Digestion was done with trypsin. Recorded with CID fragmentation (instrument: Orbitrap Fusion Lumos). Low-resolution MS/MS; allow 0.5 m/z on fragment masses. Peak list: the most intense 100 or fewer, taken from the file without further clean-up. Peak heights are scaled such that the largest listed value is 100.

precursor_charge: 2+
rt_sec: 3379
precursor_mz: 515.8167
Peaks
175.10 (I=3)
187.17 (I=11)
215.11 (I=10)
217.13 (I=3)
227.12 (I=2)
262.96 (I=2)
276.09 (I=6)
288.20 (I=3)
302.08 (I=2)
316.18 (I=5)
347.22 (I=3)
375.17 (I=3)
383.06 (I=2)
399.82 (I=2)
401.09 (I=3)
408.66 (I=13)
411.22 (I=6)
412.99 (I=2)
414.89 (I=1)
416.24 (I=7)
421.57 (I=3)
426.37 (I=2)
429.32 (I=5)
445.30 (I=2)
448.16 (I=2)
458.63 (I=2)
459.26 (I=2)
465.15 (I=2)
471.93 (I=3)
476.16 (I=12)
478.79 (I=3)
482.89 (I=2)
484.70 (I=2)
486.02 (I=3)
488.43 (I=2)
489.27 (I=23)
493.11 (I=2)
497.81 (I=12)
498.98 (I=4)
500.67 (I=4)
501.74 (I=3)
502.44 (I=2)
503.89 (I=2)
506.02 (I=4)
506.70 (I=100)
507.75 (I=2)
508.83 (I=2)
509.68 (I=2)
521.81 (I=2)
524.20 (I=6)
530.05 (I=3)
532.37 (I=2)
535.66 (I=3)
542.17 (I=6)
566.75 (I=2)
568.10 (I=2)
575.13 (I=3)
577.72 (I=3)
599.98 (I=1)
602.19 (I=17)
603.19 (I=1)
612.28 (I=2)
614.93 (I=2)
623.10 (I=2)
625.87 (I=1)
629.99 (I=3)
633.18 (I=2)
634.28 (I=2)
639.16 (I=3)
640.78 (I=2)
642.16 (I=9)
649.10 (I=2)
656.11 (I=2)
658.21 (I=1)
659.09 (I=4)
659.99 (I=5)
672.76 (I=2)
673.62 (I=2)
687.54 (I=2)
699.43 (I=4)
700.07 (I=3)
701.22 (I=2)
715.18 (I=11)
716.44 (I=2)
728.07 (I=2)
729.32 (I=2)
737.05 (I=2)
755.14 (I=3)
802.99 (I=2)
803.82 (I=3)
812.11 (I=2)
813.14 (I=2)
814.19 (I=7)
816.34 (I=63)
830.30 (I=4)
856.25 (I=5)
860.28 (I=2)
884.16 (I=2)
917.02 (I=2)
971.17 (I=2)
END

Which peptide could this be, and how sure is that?
#1 TLTLLNVTR 99%

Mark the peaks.
y1 (175.10) | y2 (276.09) | y3 (375.17) | y4 (489.27) | y5 (602.19) | y6 (715.18) | y7 (816.34) | y7 2+ (408.66) | b2 (215.11) | b3 (316.18) | b5 (542.17) | b4-H2O (411.22) | b5-H2O (524.20) | a2 (187.17) | a3 (288.20) | prec-H2O 2+ (506.70) | y5 isotope (603.19)

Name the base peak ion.
Assignment for m/z 506.70: prec-H2O 2+, i.e. the whole peptide after loss of water.

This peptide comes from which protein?
Cell adhesion molecule CEACAM1 (Ceacam1, P31809), residues 201 to 209 (other genes whose proteins hold it: 1).